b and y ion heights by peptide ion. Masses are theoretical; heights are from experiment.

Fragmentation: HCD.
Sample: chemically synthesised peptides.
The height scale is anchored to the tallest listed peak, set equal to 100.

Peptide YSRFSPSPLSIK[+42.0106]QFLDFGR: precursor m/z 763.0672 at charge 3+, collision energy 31
m/z=175.119 int=9 ann=y1
m/z=232.140 int=12 ann=y2
m/z=251.103 int=33 ann=b2
m/z=379.209 int=62 ann=y3
m/z=461.725 int=12 ann=b8(2+)
m/z=494.236 int=42 ann=y4
m/z=518.267 int=22 ann=b9(2+)
m/z=526.780 int=9 ann=y8(2+)
m/z=561.783 int=7 ann=b10(2+)
m/z=607.320 int=32 ann=y5
m/z=754.388 int=70 ann=y6
m/z=825.389 int=62 ann=b7
m/z=882.447 int=100 ann=y7
m/z=1035.526 int=33 ann=b9
m/z=1052.552 int=97 ann=y8
m/z=1122.558 int=27 ann=b10
m/z=1165.636 int=30 ann=y9
m/z=1235.642 int=26 ann=b11
m/z=1252.668 int=87 ann=y10

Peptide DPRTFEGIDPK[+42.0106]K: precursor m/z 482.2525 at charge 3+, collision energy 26
m/z=147.113 int=3 ann=y1
m/z=207.639 int=6 ann=y3(2+)
m/z=235.622 int=1 ann=b4(2+)
m/z=265.153 int=11 ann=y4(2+)
m/z=309.156 int=2 ann=b5(2+)
m/z=317.218 int=9 ann=y2
m/z=321.695 int=3 ann=y5(2+)
m/z=350.205 int=1 ann=y6(2+)
m/z=369.188 int=3 ann=b3
m/z=373.677 int=13 ann=b6(2+)
m/z=402.188 int=15 ann=b7(2+)
m/z=414.271 int=100 ann=y3
m/z=458.730 int=4 ann=b8(2+)
m/z=470.236 int=10 ann=b4
m/z=516.243 int=2 ann=b9(2+)
m/z=529.298 int=79 ann=y4
m/z=616.835 int=3 ann=y10(2+)
m/z=617.304 int=15 ann=b5
m/z=642.382 int=8 ann=y5
m/z=665.362 int=2 ann=y11(2+)
m/z=699.404 int=41 ann=y6
m/z=746.347 int=10 ann=b6
m/z=803.368 int=46 ann=b7
m/z=828.446 int=7 ann=y7
m/z=916.452 int=4 ann=b8

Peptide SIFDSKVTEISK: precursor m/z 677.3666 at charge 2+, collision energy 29
m/z=147.113 int=15 ann=y1
m/z=201.123 int=30 ann=b2
m/z=234.145 int=26 ann=y2
m/z=347.229 int=9 ann=y3
m/z=348.192 int=4 ann=b3
m/z=446.261 int=12 ann=y8(2+)
m/z=463.219 int=5 ann=b4
m/z=476.271 int=4 ann=y4
m/z=503.774 int=8 ann=y9(2+)
m/z=550.251 int=3 ann=b5
m/z=577.319 int=100 ann=y5
m/z=633.851 int=8 ann=y11(2+)
m/z=676.388 int=19 ann=y6
m/z=678.346 int=4 ann=b6
m/z=777.414 int=6 ann=b7
m/z=804.483 int=9 ann=y7
m/z=878.462 int=3 ann=b8
m/z=891.515 int=21 ann=y8
m/z=1006.542 int=24 ann=y9
m/z=1007.504 int=15 ann=b9
m/z=1120.589 int=5 ann=b10
m/z=1153.610 int=42 ann=y10

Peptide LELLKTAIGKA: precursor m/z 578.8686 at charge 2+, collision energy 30
m/z=218.150 int=28 ann=y2
m/z=243.134 int=100 ann=b2
m/z=275.171 int=52 ann=y3
m/z=299.202 int=6 ann=b5(2+)
m/z=356.218 int=52 ann=b3
m/z=388.255 int=16 ann=y4
m/z=401.263 int=8 ann=y8(2+)
m/z=457.805 int=46 ann=y9(2+)
m/z=459.293 int=14 ann=y5
m/z=469.302 int=10 ann=b4
m/z=534.345 int=20 ann=b10(2+)
m/z=560.340 int=46 ann=y6
m/z=688.435 int=72 ann=y7
m/z=769.482 int=16 ann=b7
m/z=801.519 int=76 ann=y8
m/z=882.566 int=22 ann=b8
m/z=914.603 int=66 ann=y9
m/z=939.587 int=10 ann=b9

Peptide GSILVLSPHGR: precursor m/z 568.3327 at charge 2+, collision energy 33
m/z=145.061 int=1 ann=b2
m/z=175.119 int=8 ann=y1
m/z=232.140 int=5 ann=y2
m/z=258.145 int=32 ann=b3
m/z=277.146 int=1 ann=y5(2+)
m/z=333.688 int=4 ann=y6(2+)
m/z=369.199 int=2 ann=y3
m/z=371.229 int=29 ann=b4
m/z=383.222 int=4 ann=y7(2+)
m/z=439.764 int=7 ann=y8(2+)
m/z=466.252 int=31 ann=y4
m/z=470.297 int=10 ann=b5
m/z=496.306 int=1 ann=y9(2+)
m/z=553.284 int=62 ann=y5
m/z=666.368 int=100 ann=y6
m/z=765.437 int=72 ann=y7
m/z=878.521 int=28 ann=y8

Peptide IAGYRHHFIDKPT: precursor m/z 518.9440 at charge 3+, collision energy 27
m/z=185.128 int=22 ann=b2
m/z=217.118 int=49 ann=y2
m/z=242.150 int=2 ann=b3
m/z=345.213 int=12 ann=y3
m/z=349.690 int=2 ann=b6(2+)
m/z=360.700 int=2 ann=y6(2+)
m/z=418.220 int=29 ann=b7(2+)
m/z=429.229 int=26 ann=y7(2+)
m/z=460.240 int=8 ann=y4
m/z=491.754 int=24 ann=b8(2+)
m/z=497.759 int=2 ann=y8(2+)
m/z=548.296 int=8 ann=b9(2+)
m/z=561.314 int=5 ann=b5
m/z=573.324 int=13 ann=y5
m/z=575.809 int=2 ann=y9(2+)
m/z=605.809 int=21 ann=b10(2+)
m/z=657.341 int=3 ann=y10(2+)
m/z=669.857 int=35 ann=b11(2+)
m/z=685.852 int=80 ann=y11(2+)
m/z=698.373 int=30 ann=b6
m/z=720.393 int=16 ann=y6
m/z=721.370 int=100 ann=y12(2+)
m/z=835.432 int=6 ann=b7
m/z=857.452 int=2 ann=y7
m/z=982.501 int=3 ann=b8

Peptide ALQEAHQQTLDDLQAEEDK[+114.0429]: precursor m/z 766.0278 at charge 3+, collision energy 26
m/z=185.128 int=54 ann=b2
m/z=261.156 int=88 ann=y1
m/z=313.187 int=21 ann=b3
m/z=376.183 int=76 ann=y2
m/z=504.249 int=25 ann=b9(2+)
m/z=505.225 int=30 ann=y3
m/z=618.304 int=13 ann=b11(2+)
m/z=634.268 int=27 ann=y4
m/z=675.818 int=42 ann=b12(2+)
m/z=705.305 int=100 ann=y5
m/z=833.364 int=30 ann=y6
m/z=892.408 int=17 ann=y14(2+)
m/z=906.443 int=24 ann=b8
m/z=946.448 int=13 ann=y7
m/z=1007.490 int=24 ann=b9
m/z=1061.475 int=17 ann=y8
m/z=1176.501 int=35 ann=y9

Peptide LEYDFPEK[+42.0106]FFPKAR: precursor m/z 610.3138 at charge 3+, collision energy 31
m/z=175.119 int=5 ann=y1
m/z=243.134 int=36 ann=b2
m/z=246.156 int=4 ann=y2
m/z=374.251 int=2 ann=y3
m/z=468.277 int=7 ann=y7(2+)
m/z=471.304 int=28 ann=y4
m/z=521.224 int=2 ann=b4
m/z=532.798 int=5 ann=y8(2+)
m/z=581.324 int=100 ann=y9(2+)
m/z=618.372 int=15 ann=y5
m/z=654.859 int=43 ann=y10(2+)
m/z=712.372 int=9 ann=y11(2+)
m/z=765.441 int=22 ann=y6
m/z=793.904 int=19 ann=y12(2+)
m/z=858.425 int=4 ann=y13(2+)
m/z=935.546 int=13 ann=y7
m/z=1064.589 int=9 ann=y8
m/z=1161.641 int=26 ann=y9
m/z=1308.710 int=2 ann=y10

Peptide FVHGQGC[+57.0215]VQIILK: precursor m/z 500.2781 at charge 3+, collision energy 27
m/z=147.113 int=44 ann=y1
m/z=187.144 int=6 ann=y3(2+)
m/z=247.144 int=4 ann=b2
m/z=260.197 int=47 ann=y2
m/z=313.656 int=21 ann=b6(2+)
m/z=357.250 int=7 ann=y6(2+)
m/z=373.281 int=33 ann=y3
m/z=384.203 int=14 ann=b3
m/z=393.671 int=21 ann=b7(2+)
m/z=437.265 int=5 ann=y7(2+)
m/z=443.205 int=4 ann=b8(2+)
m/z=486.365 int=54 ann=y4
m/z=507.235 int=24 ann=b9(2+)
m/z=563.777 int=11 ann=b10(2+)
m/z=569.283 int=20 ann=b5
m/z=614.424 int=100 ann=y5
m/z=626.305 int=22 ann=b6
m/z=626.845 int=6 ann=y11(2+)
m/z=676.379 int=4 ann=y12(2+)
m/z=713.492 int=64 ann=y6
m/z=786.335 int=60 ann=b7
m/z=885.404 int=23 ann=b8
m/z=1013.462 int=12 ann=b9
m/z=1126.546 int=6 ann=b10

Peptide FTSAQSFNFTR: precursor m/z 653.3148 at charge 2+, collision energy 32
m/z=175.119 int=15 ann=y1
m/z=249.123 int=35 ann=b2
m/z=276.167 int=13 ann=y2
m/z=336.155 int=6 ann=b3
m/z=407.193 int=4 ann=b4
m/z=423.235 int=14 ann=y3
m/z=450.222 int=3 ann=y7(2+)
m/z=485.741 int=1 ann=y8(2+)
m/z=535.251 int=2 ann=b5
m/z=537.278 int=24 ann=y4
m/z=684.346 int=33 ann=y5
m/z=771.378 int=100 ann=y6
m/z=883.394 int=6 ann=b8
m/z=899.437 int=61 ann=y7
m/z=970.474 int=36 ann=y8
m/z=1057.506 int=95 ann=y9
m/z=1158.554 int=12 ann=y10

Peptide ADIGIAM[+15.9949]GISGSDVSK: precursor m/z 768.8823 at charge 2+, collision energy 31
m/z=147.113 int=11 ann=y1
m/z=187.071 int=8 ann=b2
m/z=234.145 int=25 ann=y2
m/z=300.155 int=12 ann=b3
m/z=333.213 int=11 ann=y3
m/z=357.177 int=78 ann=b4
m/z=448.240 int=9 ann=y4
m/z=470.261 int=20 ann=b5
m/z=498.737 int=6 ann=y10(2+)
m/z=534.255 int=9 ann=y11(2+)
m/z=535.272 int=7 ann=y5
m/z=541.298 int=10 ann=b6
m/z=592.294 int=24 ann=y6
m/z=619.308 int=3 ann=y13(2+)
m/z=675.850 int=12 ann=y14(2+)
m/z=679.326 int=70 ann=y7
m/z=688.333 int=6 ann=b7
m/z=745.355 int=5 ann=b8
m/z=792.410 int=13 ann=y8
m/z=849.431 int=81 ann=y9
m/z=858.439 int=4 ann=b9
m/z=996.467 int=45 ann=y10
m/z=1067.504 int=100 ann=y11
m/z=1180.588 int=10 ann=y12
m/z=1237.609 int=25 ann=y13

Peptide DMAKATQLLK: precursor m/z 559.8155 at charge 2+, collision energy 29
m/z=147.113 int=47 ann=y1
m/z=247.075 int=57 ann=b2
m/z=260.197 int=28 ann=y2
m/z=318.112 int=14 ann=b3
m/z=373.281 int=11 ann=y3
m/z=373.679 int=8 ann=b7(2+)
m/z=401.263 int=28 ann=y7(2+)
m/z=430.221 int=5 ann=b8(2+)
m/z=436.782 int=66 ann=y8(2+)
m/z=446.207 int=4 ann=b4
m/z=501.340 int=5 ann=y4
m/z=502.302 int=58 ann=y9(2+)
m/z=517.244 int=10 ann=b5
m/z=602.387 int=27 ann=y5
m/z=618.292 int=5 ann=b6
m/z=673.424 int=100 ann=y6
m/z=746.350 int=24 ann=b7
m/z=801.519 int=55 ann=y7
m/z=859.434 int=33 ann=b8
m/z=872.556 int=60 ann=y8
m/z=972.518 int=18 ann=b9

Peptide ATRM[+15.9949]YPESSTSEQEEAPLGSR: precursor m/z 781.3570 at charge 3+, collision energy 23
m/z=175.119 int=5 ann=y1
m/z=262.151 int=5 ann=y2
m/z=265.158 int=12 ann=y5(2+)
m/z=300.677 int=2 ann=y6(2+)
m/z=319.172 int=19 ann=y3
m/z=432.257 int=5 ann=y4
m/z=476.713 int=5 ann=b8(2+)
m/z=493.749 int=12 ann=y9(2+)
m/z=520.229 int=5 ann=b9(2+)
m/z=529.309 int=100 ann=y5
m/z=558.270 int=2 ann=y10(2+)
m/z=570.753 int=7 ann=b10(2+)
m/z=600.346 int=51 ann=y6
m/z=601.786 int=7 ann=y11(2+)
m/z=614.269 int=7 ann=b11(2+)
m/z=639.292 int=23 ann=b5
m/z=652.310 int=5 ann=y12(2+)
m/z=678.790 int=21 ann=b12(2+)
m/z=695.826 int=2 ann=y13(2+)
m/z=729.389 int=56 ann=y7
m/z=739.342 int=2 ann=y14(2+)
m/z=742.820 int=35 ann=b13(2+)
m/z=807.341 int=49 ann=b14(2+)
m/z=852.390 int=12 ann=y16(2+)
m/z=858.432 int=49 ann=y8
m/z=865.387 int=9 ann=b7
m/z=871.862 int=35 ann=b15(2+)
m/z=907.381 int=56 ann=b16(2+)
m/z=952.419 int=9 ann=b8
m/z=986.490 int=30 ann=y9
m/z=1012.449 int=7 ann=b18(2+)
m/z=1039.451 int=9 ann=b9
m/z=1115.533 int=12 ann=y10
m/z=1140.499 int=12 ann=b10
m/z=1202.565 int=12 ann=y11
m/z=1227.531 int=7 ann=b11
m/z=1356.574 int=9 ann=b12

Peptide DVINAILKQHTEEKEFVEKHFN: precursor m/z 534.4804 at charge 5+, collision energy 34
m/z=133.061 int=100 ann=y1
m/z=215.103 int=98 ann=b2
m/z=280.129 int=49 ann=y2
m/z=328.187 int=5 ann=b3
m/z=337.666 int=4 ann=y5(2+)
m/z=387.201 int=9 ann=y6(2+)
m/z=417.188 int=48 ann=y3
m/z=442.230 int=2 ann=b4
m/z=460.735 int=14 ann=y7(2+)
m/z=512.916 int=4 ann=y12(3+)
m/z=513.267 int=10 ann=b5
m/z=525.256 int=11 ann=y8(2+)
m/z=545.283 int=24 ann=y4
m/z=558.602 int=5 ann=y13(3+)
m/z=589.304 int=11 ann=y9(2+)
m/z=626.351 int=4 ann=b6
m/z=643.987 int=19 ann=y15(3+)
m/z=653.825 int=11 ann=y10(2+)
m/z=674.326 int=31 ann=y5
m/z=681.681 int=48 ann=y16(3+)
m/z=718.346 int=9 ann=y11(2+)
m/z=719.376 int=38 ann=y17(3+)
m/z=743.055 int=62 ann=y18(3+)
m/z=746.394 int=5 ann=b13(2+)
m/z=768.870 int=15 ann=y12(2+)
m/z=773.394 int=19 ann=y6
m/z=781.069 int=69 ann=y19(3+)
m/z=837.400 int=15 ann=y13(2+)
m/z=901.429 int=11 ann=y14(2+)
m/z=920.462 int=15 ann=y7
m/z=965.476 int=16 ann=y15(2+)
m/z=1022.018 int=18 ann=y16(2+)
m/z=1049.505 int=8 ann=y8
m/z=1078.560 int=4 ann=y17(2+)